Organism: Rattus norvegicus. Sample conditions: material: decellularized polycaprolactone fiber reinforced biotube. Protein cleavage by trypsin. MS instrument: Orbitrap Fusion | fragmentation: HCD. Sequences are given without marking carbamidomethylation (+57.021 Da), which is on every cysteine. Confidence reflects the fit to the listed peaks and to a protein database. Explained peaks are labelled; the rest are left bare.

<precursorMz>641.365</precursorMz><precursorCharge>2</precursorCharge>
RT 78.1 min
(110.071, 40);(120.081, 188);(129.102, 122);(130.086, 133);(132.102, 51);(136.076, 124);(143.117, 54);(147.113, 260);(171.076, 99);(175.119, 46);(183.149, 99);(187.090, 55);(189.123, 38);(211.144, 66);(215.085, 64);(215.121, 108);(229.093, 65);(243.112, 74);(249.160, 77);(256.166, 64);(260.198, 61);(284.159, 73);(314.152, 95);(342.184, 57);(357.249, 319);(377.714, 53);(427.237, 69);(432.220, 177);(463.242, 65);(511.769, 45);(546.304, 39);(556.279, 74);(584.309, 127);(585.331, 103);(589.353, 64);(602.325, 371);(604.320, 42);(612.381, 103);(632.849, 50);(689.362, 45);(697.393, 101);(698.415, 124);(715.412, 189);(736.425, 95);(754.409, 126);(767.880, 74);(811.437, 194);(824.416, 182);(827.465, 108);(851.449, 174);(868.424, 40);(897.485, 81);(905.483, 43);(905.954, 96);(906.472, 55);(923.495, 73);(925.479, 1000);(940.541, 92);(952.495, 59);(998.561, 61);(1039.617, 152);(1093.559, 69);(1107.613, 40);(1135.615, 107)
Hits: unassigned